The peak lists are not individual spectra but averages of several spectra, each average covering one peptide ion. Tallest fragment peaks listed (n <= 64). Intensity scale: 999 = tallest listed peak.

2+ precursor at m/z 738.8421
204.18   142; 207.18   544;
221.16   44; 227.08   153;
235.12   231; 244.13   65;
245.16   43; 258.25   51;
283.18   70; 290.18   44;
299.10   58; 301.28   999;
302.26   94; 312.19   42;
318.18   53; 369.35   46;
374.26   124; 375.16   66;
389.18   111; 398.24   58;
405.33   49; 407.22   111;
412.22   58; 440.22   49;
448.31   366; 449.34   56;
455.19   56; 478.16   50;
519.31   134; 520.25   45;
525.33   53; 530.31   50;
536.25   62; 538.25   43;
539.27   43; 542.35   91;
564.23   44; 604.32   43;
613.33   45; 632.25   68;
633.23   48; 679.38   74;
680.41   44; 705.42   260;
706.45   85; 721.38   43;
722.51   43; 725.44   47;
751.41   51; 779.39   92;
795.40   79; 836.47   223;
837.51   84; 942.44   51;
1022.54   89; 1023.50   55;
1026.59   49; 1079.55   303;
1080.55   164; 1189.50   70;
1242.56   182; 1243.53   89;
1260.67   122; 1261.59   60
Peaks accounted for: y2 (204.18); a2 (207.18); b2 (235.12); y3-H2O (283.18); y3 (301.28); b3 (398.24); y4 (448.31); y4 iso1 (449.34); b4 (455.19); y5 (519.31); y5 iso1 (520.25); a5 (613.33); y6 (705.42); y6 iso1 (706.45); y7 (836.47); y7 iso1 (837.51); y8 (1022.54); y8 iso1 (1023.50); y9 (1079.55); y9 iso1 (1080.55); y10 (1242.56); y10 iso1 (1243.53)
Best hit: AYYGWMWAFPGK
Posterior probability: 99%
Competing matches: -
Mods: none | Calculated mass: 1475.6696 Da | Source protein: 1,4-alpha-glucan branching enzyme GlgB (glgB, P07762) | Protein positions: 552-563 | Species: Escherichia coli

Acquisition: The material is from Escherichia coli. Fragmentation | HCD. Low-resolution MS/MS; allow 0.5 m/z on fragment masses.